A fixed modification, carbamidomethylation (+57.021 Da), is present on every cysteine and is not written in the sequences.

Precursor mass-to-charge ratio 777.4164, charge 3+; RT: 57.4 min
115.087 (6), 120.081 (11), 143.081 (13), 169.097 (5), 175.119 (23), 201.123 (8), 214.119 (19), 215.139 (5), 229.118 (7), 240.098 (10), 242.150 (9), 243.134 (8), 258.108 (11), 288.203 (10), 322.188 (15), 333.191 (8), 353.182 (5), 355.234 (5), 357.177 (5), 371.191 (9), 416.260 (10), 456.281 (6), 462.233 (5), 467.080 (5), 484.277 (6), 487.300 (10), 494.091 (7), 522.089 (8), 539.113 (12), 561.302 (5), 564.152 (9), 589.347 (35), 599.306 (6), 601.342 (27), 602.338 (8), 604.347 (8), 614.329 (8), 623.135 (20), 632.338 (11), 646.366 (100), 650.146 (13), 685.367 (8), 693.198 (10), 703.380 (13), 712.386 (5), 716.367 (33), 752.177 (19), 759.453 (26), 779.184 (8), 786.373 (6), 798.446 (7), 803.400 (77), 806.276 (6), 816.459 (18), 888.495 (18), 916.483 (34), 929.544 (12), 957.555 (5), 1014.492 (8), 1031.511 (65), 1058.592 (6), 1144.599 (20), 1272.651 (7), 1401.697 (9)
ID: AAAFTGLALLEQLDLSDNAQLR
Estimated confidence: very high
Mods: none; Chemical formula: C102H168N28O34; Precursor mass error: -0.2 ppm; Explained intensity: 62%; Cleavages seen: 18 of 21; Organism: Homo sapiens; Neutral mass: 2329.227 Da; Order taken from the database: F4-T5, G6-L7
Labelled peaks: 115.087 [a2], 120.081 [imm F], 143.081 [b2], 175.119 [y1], 201.123 [int(LS)], 214.119 [b3], 215.139 [int(LE-CO)], 229.118 [int(LD)], 240.098 [int(EQ-H2O)], 242.150 [int(QL)], 243.134 [int(LE)], 258.108 [int(EQ)], 288.203 [y2], 353.182 [int(LEQ-H2O)], 355.234 [int(GLAL)], 357.177 [int(QLD)], 371.191 [int(LEQ)], 416.260 [y3], 462.233 [b5], 484.277 [int(LLEQ)], 487.300 [y4], 601.342 [y5], 604.347 [a7], 614.329 [b7-H2O], 632.338 [b7], 685.367 [b8-H2O], 703.380 [b8], 716.367 [y6], 786.373 [y7-NH3], 798.446 [b9-H2O], 803.400 [y7], 816.459 [b9], 916.483 [y8], 929.544 [b10], 1014.492 [y9-NH3], 1031.511 [y9], 1058.592 [b11], 1144.599 [y10], 1272.651 [y11], 1401.697 [y12]

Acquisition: The origin of the sample is Homo sapiens. The fragmentation method was HCD.